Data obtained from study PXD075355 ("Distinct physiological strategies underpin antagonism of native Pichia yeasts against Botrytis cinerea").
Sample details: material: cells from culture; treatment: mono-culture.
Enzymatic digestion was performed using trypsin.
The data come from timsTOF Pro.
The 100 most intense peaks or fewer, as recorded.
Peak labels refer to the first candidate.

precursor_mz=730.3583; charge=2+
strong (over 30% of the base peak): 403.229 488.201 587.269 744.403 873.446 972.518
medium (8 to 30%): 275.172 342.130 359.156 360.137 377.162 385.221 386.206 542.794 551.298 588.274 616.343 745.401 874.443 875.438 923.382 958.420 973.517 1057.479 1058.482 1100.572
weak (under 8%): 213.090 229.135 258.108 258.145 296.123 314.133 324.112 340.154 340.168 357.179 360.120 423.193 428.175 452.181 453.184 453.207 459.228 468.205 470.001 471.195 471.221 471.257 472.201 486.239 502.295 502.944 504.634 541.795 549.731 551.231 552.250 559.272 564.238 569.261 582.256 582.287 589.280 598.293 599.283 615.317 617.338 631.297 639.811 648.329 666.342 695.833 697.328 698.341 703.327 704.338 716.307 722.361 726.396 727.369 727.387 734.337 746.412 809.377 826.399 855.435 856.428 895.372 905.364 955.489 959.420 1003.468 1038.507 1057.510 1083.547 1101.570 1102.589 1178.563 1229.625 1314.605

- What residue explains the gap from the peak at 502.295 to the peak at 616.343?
  Spacing 114.048 -> asparagine (N), residue mass 114.043.

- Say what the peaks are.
  213.090,b2-H2O
258.108,EQ internal
258.145,y2-NH3
275.172,y2
342.130,b3-H2O
357.179,EQV internal
359.156,TEQ internal
360.137,b3
385.221,y3-H2O
386.206,y3-NH3
403.229,y3
471.221,VEQN internal
488.201,b4
502.295,y4
541.795,y9-H2O^2+
559.272,a5
569.261,b5-H2O
587.269,b5
588.274,b5 isotope
589.280,b5 2nd isotope
615.317,y10^2+
616.343,y5
716.307,b6
727.369,y6-NH3
744.403,y6
745.401,y6 isotope
855.435,y7-H2O
856.428,y7-NH3
873.446,y7
874.443,y7 isotope
955.489,y8-NH3
958.420,b8
959.420,b8 isotope
972.518,y8
973.517,y8 isotope
1057.479,b9
1058.482,b9 isotope
1083.547,y9-NH3
1100.572,y9
1101.570,y9 isotope
1229.625,y10

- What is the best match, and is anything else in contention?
  [Acetyl]-STEQVEQNVQQK [99%]

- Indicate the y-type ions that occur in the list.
  y2, y3, y4, y5, y6, y7, y8, y9 and y10.

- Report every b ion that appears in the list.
  b3, b4, b5, b6, b8 and b9.